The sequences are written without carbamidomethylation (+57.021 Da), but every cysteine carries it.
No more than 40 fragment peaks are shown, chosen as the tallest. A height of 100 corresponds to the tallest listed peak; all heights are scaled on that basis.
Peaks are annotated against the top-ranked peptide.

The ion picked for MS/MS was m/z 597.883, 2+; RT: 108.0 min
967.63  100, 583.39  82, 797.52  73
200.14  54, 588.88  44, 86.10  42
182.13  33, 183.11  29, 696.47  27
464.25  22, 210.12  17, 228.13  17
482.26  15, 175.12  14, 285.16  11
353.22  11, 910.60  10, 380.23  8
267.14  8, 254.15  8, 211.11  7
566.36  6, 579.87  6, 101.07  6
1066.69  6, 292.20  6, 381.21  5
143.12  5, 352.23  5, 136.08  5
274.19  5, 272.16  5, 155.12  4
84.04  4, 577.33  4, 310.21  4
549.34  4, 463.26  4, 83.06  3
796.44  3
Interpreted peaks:
| m/z | ion |
|---|---|
| 175.12 | y1 |
| 274.19 | y2 |
| 583.39 | y5 |
| 292.20 | y5^2 |
| 696.47 | y6 |
| 797.52 | y7 |
| 910.60 | y8 |
| 967.63 | y9 |
| 1066.69 | y10 |
| 228.13 | b2 |
| 285.16 | b3 |
| 566.36 | y5-NH3 |
| 210.12 | b2-H2O |
| 211.11 | b2-NH3 |
| 267.14 | b3-H2O |
| 380.23 | b4-H2O |
| 381.21 | b4-NH3 |
| 482.26 | b5-NH3 |
| 101.07 | a1 |
| 200.14 | a2 |
| 588.88 | precursor-H2O^2 |
| 254.15 | int. GLT-H2O |
| 272.16 | int. GLT |
| 310.21 | int. PLV |
| 84.04 | Imm-Q-NH3 |
| 86.10 | Imm-L/I |
Suggested sequence: QVGLTLPLVVR, 0.99
Mods: none
Share of listed intensity explained: 81%
Bonds covered: 8 of 10
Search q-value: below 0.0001
Precursor neutral mass: 1193.751 Da
Order not fixed by the main ion series: P7-V9

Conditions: The sample comes from Bacillus atrophaeus ATCC 9372. Sample details: strain: ATCC 9372; material: spores; extract: SDS-PAGE single band, trypsin digest. Digested with trypsin. The experiment used Q Exactive HF as its mass spectrometer.